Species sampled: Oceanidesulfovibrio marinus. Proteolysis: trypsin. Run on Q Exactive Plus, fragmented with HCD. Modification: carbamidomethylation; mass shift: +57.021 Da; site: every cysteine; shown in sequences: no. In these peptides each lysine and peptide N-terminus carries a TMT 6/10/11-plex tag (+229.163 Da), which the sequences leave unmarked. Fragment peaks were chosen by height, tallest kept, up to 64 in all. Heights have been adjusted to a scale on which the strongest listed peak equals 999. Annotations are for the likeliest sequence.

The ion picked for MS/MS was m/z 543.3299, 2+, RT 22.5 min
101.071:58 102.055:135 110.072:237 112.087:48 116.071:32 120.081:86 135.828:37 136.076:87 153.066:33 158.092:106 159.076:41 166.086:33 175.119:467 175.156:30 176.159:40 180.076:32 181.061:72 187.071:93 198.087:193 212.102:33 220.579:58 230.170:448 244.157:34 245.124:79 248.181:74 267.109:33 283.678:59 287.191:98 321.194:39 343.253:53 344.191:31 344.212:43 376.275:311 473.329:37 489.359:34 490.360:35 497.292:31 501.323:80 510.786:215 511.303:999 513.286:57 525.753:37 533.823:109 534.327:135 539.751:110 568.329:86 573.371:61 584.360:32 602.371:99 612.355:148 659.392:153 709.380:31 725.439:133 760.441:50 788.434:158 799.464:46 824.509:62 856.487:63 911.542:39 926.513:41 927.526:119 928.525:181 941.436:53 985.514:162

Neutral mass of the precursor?
1084.645 Da = 2 × (m/z − 1.00728).

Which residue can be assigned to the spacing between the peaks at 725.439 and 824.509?
For a gap of 99.070, the match is valine (V), with residue mass 99.068.

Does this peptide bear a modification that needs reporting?
Yes. The peptide carries the following: deamidation on Q3.

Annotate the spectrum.
175.12 is y1 +R, 573.37 is y5, 799.46 is y7 +PQ(+0.98), 287.19 is b1 +G, 513.29 is b3 +PQ(+0.98), 612.36 is b4 +V, 725.44 is b5 +I, 824.51 is b6 +V, 911.54 is b7 +S, 158.09 is y1-NH3, 245.12 is y2-NH3, 344.19 is y3-NH3, 584.36 is a4, 534.33 is precursor-H2O^2, 112.09 is Imm-R-NH3, 230.17 is whole tag

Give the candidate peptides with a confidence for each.
GPQ(+0.98)VIVSR
Conf.: near certain, 98%
Alternative assignments: nothing close

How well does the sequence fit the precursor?
+0.8 ppm, based on a calculated m/z of 543.3295.

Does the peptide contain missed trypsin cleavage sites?
No missed sites.

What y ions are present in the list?
y1, y5 and y7.